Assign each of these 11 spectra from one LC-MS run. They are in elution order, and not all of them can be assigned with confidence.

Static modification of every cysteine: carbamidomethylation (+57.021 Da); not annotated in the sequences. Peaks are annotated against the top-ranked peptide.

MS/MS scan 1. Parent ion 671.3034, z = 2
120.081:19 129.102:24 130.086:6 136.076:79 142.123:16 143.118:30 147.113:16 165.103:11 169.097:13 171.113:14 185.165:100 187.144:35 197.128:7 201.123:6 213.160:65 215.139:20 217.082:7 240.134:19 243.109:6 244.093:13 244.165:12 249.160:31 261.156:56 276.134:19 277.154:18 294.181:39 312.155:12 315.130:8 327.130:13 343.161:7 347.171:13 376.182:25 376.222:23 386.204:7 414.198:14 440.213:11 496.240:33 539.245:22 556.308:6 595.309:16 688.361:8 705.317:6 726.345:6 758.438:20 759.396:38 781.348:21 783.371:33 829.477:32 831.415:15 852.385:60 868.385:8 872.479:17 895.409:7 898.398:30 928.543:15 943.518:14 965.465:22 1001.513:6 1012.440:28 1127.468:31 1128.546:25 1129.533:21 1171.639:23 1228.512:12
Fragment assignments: y(1)+ (147.113), y(2)+ (294.181), y(4)+ (496.240), y(5)+ (595.309), y(6)+ (726.345), y(7)+ (783.371), y(8)+ (898.398), y(9)+ (1012.440), y(10)+ (1127.468), y(11)+ (1228.512), b(2)+ (215.139), y(1)-H2O+ (129.102), y(1)-NH3+ (130.086), y(2)-NH3+ (277.154), b(2)-H2O+ (197.128), b(3)-H2O+ (312.155), a(2)+ (187.144), imm(F) (120.081)
Interpretation: LTDNN[Deamidated]GMVSDFK, near certain, 99%
PTMs: deamidation on N5

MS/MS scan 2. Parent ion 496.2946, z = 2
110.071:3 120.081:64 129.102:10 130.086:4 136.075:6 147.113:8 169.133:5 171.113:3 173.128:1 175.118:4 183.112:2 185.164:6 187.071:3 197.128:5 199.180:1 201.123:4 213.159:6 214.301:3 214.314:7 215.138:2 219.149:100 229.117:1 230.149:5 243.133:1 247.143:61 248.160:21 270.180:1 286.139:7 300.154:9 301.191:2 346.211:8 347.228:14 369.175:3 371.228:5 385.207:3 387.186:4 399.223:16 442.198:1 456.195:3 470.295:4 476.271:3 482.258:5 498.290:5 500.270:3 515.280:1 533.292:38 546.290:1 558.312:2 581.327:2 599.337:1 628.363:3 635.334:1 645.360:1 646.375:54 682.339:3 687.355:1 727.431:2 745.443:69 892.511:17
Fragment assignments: nothing assigned
Interpretation: unknown

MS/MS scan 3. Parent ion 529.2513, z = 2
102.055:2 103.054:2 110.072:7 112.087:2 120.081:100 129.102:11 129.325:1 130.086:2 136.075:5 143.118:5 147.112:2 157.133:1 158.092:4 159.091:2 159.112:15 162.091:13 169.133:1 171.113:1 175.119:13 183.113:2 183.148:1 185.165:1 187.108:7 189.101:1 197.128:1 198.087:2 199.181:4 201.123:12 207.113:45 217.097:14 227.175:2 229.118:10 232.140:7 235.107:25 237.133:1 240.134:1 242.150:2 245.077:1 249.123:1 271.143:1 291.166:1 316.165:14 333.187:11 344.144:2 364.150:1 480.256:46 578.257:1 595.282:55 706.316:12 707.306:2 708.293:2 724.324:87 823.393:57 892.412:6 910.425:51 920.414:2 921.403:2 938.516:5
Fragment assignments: nothing assigned
Interpretation: unassigned

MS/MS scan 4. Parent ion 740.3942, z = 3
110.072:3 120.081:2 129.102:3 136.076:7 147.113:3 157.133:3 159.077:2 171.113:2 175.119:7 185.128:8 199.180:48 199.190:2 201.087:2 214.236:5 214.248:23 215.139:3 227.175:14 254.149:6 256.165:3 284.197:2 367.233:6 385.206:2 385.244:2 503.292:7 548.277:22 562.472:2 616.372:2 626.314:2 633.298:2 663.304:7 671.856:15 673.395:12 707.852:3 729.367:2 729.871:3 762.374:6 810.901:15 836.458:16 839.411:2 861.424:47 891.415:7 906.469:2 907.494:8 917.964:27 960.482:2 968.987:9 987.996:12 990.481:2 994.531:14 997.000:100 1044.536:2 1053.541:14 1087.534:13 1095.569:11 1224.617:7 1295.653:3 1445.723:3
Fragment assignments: nothing assigned
Interpretation: no reliable match

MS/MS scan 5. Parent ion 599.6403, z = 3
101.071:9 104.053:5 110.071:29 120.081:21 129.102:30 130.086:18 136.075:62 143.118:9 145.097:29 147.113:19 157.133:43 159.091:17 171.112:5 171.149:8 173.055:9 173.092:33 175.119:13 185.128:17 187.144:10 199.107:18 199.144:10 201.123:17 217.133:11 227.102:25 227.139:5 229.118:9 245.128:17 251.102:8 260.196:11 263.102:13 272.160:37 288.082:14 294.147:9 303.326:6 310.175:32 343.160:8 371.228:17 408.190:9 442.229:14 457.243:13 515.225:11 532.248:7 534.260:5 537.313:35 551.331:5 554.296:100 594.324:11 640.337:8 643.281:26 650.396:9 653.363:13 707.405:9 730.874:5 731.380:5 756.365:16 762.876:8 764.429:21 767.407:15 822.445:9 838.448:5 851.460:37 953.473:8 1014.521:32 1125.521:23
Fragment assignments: y(1)+ (147.113), y(2)+ (310.175), y(3)+ (457.243), y(4)+ (554.296), y(5)+ (653.363), y(6)+ (767.407), y(7)+ (838.448), y(8)+ (953.473), y(10)+ (1125.521), b(2)+ (173.092), b(3)+ (272.160), b(4)+ (371.228), y(1)-H2O+ (129.102), y(1)-NH3+ (130.086), a(2)+ (145.097), int(N[Deamidated]GD) (288.082), int(PFY) (408.190), imm(F) (120.081), imm(Y) (136.075)
Interpretation: TAVVSTIN[Deamidated]GDANVPFYK, very likely, 90%
PTMs: deamidation on N8

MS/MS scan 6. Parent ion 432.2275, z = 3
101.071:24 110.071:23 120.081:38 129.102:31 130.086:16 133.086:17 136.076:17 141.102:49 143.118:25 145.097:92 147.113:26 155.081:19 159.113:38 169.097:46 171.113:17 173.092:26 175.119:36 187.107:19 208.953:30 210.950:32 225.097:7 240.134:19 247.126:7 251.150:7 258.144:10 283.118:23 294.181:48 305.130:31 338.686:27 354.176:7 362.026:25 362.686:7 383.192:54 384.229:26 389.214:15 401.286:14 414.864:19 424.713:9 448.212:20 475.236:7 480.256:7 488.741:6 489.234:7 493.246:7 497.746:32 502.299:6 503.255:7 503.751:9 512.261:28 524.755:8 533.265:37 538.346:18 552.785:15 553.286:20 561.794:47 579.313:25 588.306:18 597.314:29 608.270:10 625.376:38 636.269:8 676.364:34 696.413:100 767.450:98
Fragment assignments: y(1)+ (147.113), y(3)+ (389.214), y(4)+ (502.299), y(9)++ (512.261), y(10)++ (561.794), y(11)++ (597.314), b(2)+ (173.092), y(1)-H2O+ (129.102), y(1)-NH3+ (130.086), y(2)-NH3+ (258.144), y(9)-H2O++ (503.255), y(9)-NH3++ (503.751), y(10)-H2O++ (552.785), y(10)-NH3++ (553.286), y(11)-H2O++ (588.306), b(2)-H2O+ (155.081), a(2)+ (145.097), imm(Q) (101.071)
Interpretation: TAVAIDAILNQK + a calcium ion in place of two protons (+37.947 Da) (site open), toss-up, 60% / TAVAIDAIINQK, carrying a calcium ion in place of two protons (+37.947 Da) at an undetermined site, long shot, 25%
These differ only by I and L, which have the same mass.

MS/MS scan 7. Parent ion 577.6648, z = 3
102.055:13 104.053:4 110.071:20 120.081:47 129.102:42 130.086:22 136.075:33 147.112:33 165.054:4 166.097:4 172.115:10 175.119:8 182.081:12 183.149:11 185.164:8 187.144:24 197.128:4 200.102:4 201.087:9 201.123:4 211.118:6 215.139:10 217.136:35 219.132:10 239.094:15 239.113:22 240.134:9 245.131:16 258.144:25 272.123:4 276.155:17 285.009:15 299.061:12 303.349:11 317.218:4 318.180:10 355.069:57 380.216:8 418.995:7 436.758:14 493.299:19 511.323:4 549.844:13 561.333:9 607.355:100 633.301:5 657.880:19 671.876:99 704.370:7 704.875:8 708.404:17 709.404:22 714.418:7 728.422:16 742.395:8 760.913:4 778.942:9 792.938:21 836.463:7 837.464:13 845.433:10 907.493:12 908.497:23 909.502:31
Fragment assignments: y(1)+ (147.112), y(2)+ (276.155), y(5)+ (633.301), b(6)++ (380.216), b(7)++ (436.758), b(8)++ (493.299), b(9)++ (549.844), b(10)++ (607.355), b(12)++ (728.422), b(13)++ (792.938), y(1)-H2O+ (129.102), y(1)-NH3+ (130.086), y(2)-H2O+ (258.144), y(13)-H2O++ (778.942), b(6)-NH3+ (742.395), imm(E) (102.055), imm(Y) (136.075)
Interpretation: RRPYSVILLDE[Methyl]VEK, toss-up, 50%

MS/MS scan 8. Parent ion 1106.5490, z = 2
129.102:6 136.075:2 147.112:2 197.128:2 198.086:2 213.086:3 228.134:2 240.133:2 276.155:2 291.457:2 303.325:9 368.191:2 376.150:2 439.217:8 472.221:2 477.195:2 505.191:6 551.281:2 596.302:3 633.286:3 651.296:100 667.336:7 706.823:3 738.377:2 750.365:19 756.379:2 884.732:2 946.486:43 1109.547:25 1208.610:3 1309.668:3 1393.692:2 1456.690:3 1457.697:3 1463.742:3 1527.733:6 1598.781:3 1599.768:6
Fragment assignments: y(1)+ (147.112), y(2)+ (276.155), y(3)+ (439.217), y(5)+ (651.296), y(6)+ (750.365), y(8)+ (946.486), y(9)+ (1109.547), y(10)+ (1208.610), y(11)+ (1309.668), y(12)+ (1456.690), y(13)+ (1527.733), y(14)+ (1598.781), b(9)+ (756.379), y(5)-H2O+ (633.286), y(13)-CH4SO+ (1463.742), b(7)-H2O+ (596.302), b(8)-H2O+ (667.336), b(9)-H2O+ (738.377), a(2)+ (129.102), int(PV) (197.128), int(PD) (213.086), int(PDY) (376.150), int(PDYE) (505.191), imm(Y) (136.075), y(12)+ isotope (1457.697)
Interpretation: GVLN[Deamidated]GTAAAM[Oxidation]TVYPVVPDYEK, very likely, 90%
PTMs: deamidation on N4 and oxidation on M10

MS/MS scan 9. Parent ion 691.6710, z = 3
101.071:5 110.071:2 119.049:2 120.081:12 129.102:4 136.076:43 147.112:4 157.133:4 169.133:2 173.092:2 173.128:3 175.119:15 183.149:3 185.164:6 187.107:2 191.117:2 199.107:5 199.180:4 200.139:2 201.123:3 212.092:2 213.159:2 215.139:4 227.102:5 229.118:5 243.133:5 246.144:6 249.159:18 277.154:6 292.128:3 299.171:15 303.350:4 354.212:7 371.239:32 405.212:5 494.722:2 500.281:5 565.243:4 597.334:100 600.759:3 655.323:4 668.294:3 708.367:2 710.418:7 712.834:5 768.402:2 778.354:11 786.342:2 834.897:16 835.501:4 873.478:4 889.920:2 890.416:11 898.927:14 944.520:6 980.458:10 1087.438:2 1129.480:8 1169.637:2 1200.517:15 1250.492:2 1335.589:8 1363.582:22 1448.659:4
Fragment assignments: y(1)+ (175.119), y(3)+ (371.239), y(4)+ (500.281), y(5)+ (597.334), y(5)++ (299.171), y(6)+ (710.418), y(7)+ (873.478), y(15)++ (898.927), y(16)++ (980.458), b(2)+ (277.154), b(6)+ (786.342), b(10)+ (1200.517), b(11)+ (1363.582), y(3)-NH3+ (354.212), y(15)-H2O++ (889.920), y(15)-NH3++ (890.416), a(2)+ (249.159), a(11)+ (1335.589), int(PE-CO) (199.107), int(PE) (227.102), imm(Y) (136.076)
Interpretation: IYELMNAVDEYIPEPVR with a sodium ion in place of a proton (+21.982 Da); the site is not settled, very likely, 90%

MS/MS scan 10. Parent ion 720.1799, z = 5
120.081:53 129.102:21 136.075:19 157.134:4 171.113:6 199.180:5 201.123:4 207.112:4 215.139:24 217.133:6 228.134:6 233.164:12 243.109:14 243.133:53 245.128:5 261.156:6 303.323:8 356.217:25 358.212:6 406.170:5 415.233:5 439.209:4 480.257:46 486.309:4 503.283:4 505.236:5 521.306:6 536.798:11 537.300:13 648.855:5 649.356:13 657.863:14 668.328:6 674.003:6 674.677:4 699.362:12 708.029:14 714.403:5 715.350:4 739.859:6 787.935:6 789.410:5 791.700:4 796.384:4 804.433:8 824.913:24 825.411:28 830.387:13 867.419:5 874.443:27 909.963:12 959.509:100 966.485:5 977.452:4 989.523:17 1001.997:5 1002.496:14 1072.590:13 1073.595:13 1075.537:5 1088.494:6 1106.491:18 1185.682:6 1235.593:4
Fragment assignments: y(2)+ (261.156), y(4)+ (521.306), y(8)+ (959.509), y(8)++ (480.257), y(9)+ (1072.590), y(9)++ (536.798), y(10)+ (1185.682), y(11)++ (657.863), y(12)++ (714.403), y(13)++ (787.935), y(17)+++ (649.356), b(7)+ (715.350), b(8)+ (830.387), b(9)+ (977.452), b(10)+ (1106.491), b(13)++ (739.859), b(15)++ (824.913), b(16)++ (874.443), b(17)++ (909.963), b(19)+++ (674.003), y(1)-H2O+ (129.102), y(11)-H2O++ (648.855), b(10)-H2O+ (1088.494), b(19)-NH3++ (1001.997), int(GL) (171.113), int(IE-CO) (215.139), int(PF-CO) (217.133), int(LN) (228.134), int(IE) (243.133), int(PF) (245.128), int(IEI) (356.217), int(PFI) (358.212), int(PFIG) (415.233), int(PGHF) (439.209), int(KPFI) (486.309), int(FIEI) (503.283), int(PGHFFL) (699.362), imm(F) (120.081), y(9)++ isotope (537.300), b(15)++ isotope (825.411), b(19)-NH3++ isotope (1002.496), y(9)+ isotope (1073.595)
Interpretation: ATGLKDEDFEKPFIGVANSFIEIIPGHFFLNK at M+3, very likely, 85% / ATGLKDEDFEKPFIGVAN[Deamidated]SFIEIIPGHFFLNK at M+2, long shot, 10%
Either deamidation, or the instrument picked a heavier isotope.
PTMs: none

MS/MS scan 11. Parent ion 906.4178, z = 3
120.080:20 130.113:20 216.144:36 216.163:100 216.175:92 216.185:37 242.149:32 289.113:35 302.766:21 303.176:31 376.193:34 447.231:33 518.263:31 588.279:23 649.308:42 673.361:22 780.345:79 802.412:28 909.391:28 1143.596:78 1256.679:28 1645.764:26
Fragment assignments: y(4)+ (376.193), y(5)+ (447.231), y(6)+ (518.263), y(7)+ (649.308), y(8)+ (780.345), y(9)+ (909.391), b(3)+ (289.113), b(5)+ (588.279), int(GLA) (242.149)
Interpretation: SNSLWPLTYGLACCAIEMMAAGGSR at M+1, very likely, 90%
PTMs: only the fixed ones

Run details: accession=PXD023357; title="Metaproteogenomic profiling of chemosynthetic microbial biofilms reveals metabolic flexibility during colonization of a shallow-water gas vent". Proteins extracted in Laemmli buffer with DTT, sonication, 95 °C, then urea; SDS-PAGE in-gel tryptic digest; label-free nanoLC-MS/MS on C18 with Q Exactive HF, data-dependent top-20 HCD; X!Tandem search against metagenomes. Recorded for this sample: organism: microbial mat metagenome (Epsilon- and Gammaproteobacteria); material: filamentous microbial biofilm; setting: shallow-water marine gas vent, about 3 m depth; extract: total protein, Laemmli buffer and urea, in-gel trypsin digest; method: label-free nanoLC-MS/MS, C18, Q Exactive HF, data-dependent acquisition. The digest was prepared with trypsin.